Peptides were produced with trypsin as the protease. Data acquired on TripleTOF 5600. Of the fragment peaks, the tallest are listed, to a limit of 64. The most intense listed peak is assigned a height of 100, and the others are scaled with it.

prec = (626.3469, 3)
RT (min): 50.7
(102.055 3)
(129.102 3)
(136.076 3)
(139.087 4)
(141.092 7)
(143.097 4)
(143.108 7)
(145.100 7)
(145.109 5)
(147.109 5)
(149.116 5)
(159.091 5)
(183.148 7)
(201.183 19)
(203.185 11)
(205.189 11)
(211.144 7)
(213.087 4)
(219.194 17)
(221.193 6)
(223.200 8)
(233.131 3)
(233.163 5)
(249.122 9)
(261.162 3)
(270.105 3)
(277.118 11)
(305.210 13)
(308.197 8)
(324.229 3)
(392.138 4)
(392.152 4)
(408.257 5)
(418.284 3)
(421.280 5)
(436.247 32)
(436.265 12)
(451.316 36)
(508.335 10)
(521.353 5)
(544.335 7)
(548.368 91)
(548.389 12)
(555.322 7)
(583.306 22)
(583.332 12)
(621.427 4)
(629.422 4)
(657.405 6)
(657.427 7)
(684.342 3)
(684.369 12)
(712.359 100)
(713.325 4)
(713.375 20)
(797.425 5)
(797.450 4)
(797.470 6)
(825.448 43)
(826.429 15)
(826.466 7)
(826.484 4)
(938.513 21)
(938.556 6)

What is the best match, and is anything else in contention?
[iTRAQ8plex]-MFEIIFEDPK[iTRAQ8plex] - near certain, 99%

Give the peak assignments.
102.055 immonium E
213.087 internal-DP
249.122 internal-FE-28
277.118 internal-FE
305.210 intact tag
408.257 a1
436.247 b1
451.316 y1
548.368 y2
555.322 a2
583.332 b2
684.369 a3
712.359 b3
797.450 a4
825.448 b4

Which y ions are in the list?
y1 and y2.